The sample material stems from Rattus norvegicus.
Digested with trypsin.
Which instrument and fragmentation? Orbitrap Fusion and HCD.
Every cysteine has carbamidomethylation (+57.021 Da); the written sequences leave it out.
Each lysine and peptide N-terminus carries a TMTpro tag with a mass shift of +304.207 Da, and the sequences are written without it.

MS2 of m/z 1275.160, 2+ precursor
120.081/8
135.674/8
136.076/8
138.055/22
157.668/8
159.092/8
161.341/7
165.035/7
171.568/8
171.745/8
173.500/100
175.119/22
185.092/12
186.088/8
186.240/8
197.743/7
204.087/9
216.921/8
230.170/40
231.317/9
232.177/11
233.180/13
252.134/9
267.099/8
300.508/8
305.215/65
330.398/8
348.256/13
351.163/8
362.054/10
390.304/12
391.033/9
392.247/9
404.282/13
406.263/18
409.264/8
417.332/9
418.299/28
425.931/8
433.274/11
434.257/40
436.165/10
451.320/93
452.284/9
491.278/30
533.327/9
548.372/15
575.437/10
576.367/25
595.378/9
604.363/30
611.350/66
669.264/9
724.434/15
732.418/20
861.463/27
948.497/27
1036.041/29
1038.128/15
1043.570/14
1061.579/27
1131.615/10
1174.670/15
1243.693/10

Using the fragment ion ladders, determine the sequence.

In neutral form, the 2+ precursor at m/z 1275.160 has a mass of 2548.305 Da.

For the y series, read from the C-terminus and start from water plus a proton (19.018):
y1 451.320: +432.302 = K(+304.21)
y2 611.350: +160.030 = C(+57.02)
y3 724.434: +113.084 = L/I
The last y ion falls 1824.88 short of MH+, which corresponds to an unread stretch

b-ion ladder, read starting at the N-terminus, from a single proton (1.007):
b1 434.257: +433.250 = E with the terminal +304.21
b2 491.278: +57.021 = G
b3 604.363: +113.085 = L/I
b4 732.418: +128.055 = Q
b5 861.463: +129.045 = E
b6 948.497: +87.034 = S
b7 1061.579: +113.082 = L/I
b8 1174.670: +113.091 = L/I

The complement of y 724.434 lies 651.22 from b 1174.670: an unread stretch

Result: EGLQESLL[gap 651.22]LCK, incomplete where a mass is shown. Mass does not tell L from I, so L stands for either.

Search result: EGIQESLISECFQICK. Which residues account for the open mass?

651.22 Da is SEC[+57.0215]FQ, whose residues add up to 651.232.
The peptide's calculated mass is 2548.316 Da.

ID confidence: 0.99
Explained peaks: 120.081 -> Imm-F; 305.215 -> intact tag; 406.263 -> a1+; 434.257 -> b1+; 436.165 -> int CFQ; 451.320 -> y1+; 491.278 -> b2+; 576.367 -> a3+; 604.363 -> b3+; 611.350 -> y2+; 724.434 -> y3+; 732.418 -> b4+; 861.463 -> b5+; 948.497 -> b6+; 1043.570 -> b7-H2O+; 1061.579 -> b7+; 1174.670 -> b8+; 1243.693 -> b9-H2O+